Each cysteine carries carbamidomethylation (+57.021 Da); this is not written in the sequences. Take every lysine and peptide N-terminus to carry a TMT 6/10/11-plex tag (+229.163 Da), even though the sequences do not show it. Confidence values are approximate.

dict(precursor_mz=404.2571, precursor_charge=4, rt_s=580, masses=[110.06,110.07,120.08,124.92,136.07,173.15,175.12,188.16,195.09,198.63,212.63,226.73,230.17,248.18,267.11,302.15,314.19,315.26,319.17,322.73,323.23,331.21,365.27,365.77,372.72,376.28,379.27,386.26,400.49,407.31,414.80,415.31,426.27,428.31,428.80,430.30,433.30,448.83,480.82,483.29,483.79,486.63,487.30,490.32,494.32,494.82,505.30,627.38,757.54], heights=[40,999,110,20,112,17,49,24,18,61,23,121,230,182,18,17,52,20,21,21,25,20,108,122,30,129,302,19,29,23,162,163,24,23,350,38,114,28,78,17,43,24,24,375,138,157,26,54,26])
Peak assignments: {"110.07": "imm(H)", "490.32": "y_3", "428.80": "b_4++", "379.27": "b_3++", "230.17": "whole tag", "494.82": "b_5++ 13C", "494.32": "b_5++", "376.28": "y_1", "433.30": "y_2", "627.38": "y_4", "314.19": "y_4++", "757.54": "b_3", "322.73": "b_2++", "195.09": "internal-HG"}
Leading candidate: KGLVMHGGK (high)
PTMs: only the fixed ones | Monoisotopic mass: 1613.0056 Da | Precursor error: -3.9 ppm | Bond coverage: 7 of 8 | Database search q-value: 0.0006

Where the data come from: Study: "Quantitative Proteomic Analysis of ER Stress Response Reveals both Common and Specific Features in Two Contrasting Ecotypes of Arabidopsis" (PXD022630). Sample species: Arabidopsis thaliana. Proteolytic enzyme: trypsin. Note that the data were acquired on Q Exactive with HCD fragmentation.